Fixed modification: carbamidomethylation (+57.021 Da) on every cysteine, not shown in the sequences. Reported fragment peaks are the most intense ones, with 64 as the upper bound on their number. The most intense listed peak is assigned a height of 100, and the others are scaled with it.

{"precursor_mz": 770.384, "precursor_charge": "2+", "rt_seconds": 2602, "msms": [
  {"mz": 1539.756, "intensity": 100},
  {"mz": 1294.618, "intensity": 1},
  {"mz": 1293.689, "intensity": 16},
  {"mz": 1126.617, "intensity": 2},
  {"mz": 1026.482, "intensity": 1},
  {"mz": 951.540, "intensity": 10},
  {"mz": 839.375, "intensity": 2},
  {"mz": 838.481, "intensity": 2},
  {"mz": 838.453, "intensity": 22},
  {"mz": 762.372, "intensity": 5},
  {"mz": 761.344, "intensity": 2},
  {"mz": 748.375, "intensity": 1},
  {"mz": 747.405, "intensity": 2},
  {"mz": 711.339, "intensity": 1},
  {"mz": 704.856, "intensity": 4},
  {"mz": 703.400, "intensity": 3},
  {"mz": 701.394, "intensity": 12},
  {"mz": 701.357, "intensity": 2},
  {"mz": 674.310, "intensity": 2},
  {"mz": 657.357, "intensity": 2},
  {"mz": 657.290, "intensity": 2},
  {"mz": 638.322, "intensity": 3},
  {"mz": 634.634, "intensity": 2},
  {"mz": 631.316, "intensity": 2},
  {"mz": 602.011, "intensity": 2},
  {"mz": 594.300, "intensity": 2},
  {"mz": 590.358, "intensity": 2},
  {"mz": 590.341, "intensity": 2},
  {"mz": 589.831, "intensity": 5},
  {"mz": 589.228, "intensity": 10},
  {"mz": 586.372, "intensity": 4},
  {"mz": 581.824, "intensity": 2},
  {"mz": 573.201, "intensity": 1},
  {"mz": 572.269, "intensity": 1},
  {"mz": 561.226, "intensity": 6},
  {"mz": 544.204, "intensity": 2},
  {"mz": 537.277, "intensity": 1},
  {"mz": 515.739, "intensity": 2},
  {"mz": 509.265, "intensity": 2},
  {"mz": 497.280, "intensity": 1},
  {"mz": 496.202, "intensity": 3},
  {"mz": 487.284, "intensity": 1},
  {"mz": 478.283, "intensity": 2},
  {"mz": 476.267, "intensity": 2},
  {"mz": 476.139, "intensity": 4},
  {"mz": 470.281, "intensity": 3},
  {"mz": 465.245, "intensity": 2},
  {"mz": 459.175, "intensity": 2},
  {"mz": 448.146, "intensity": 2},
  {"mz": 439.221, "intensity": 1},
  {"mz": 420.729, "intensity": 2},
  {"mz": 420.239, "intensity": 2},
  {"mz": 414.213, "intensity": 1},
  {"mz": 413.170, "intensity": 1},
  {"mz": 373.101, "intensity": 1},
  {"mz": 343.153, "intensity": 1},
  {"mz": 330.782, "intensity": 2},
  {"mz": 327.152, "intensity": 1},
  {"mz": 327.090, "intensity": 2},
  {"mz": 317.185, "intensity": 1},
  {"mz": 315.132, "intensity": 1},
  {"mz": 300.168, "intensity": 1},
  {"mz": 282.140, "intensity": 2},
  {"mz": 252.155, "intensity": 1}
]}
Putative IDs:
#1 MDDNLLHDVVAAAR, probability 99%
Mods: none; Formula: C64H106N20O22S; Share of listed intensity explained: 70%; Protein match: Zn-dependent protease family protein (CCNA_00311, A0A0H3C495); Organism: Caulobacter vibrioides; Precursor neutral mass: 1538.753 Da; Residues the ladder does not order: V9-A12, A13-R14
Explained peaks: 300.168 y3-NH3 | 448.146 a4 | 465.245 int. LHDV | 470.281 y5-NH3 | 476.139 b4 | 476.267 y9++ | 586.372 y6 | 589.228 b5 | 589.831 y11++ | 674.310 b13-H2O++ | 701.394 y7 | 704.856 y13++ | 838.453 y8 | 839.375 b7 | 951.540 y9 | 1293.689 y12 | 1294.618 b12 | 1539.756 parent

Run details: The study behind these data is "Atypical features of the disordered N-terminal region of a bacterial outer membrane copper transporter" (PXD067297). Origin (species): Caulobacter vibrioides NA1000. The sample: strain: NA1000; medium: PYE. Protease used: trypsin. The instrument was timsTOF Pro.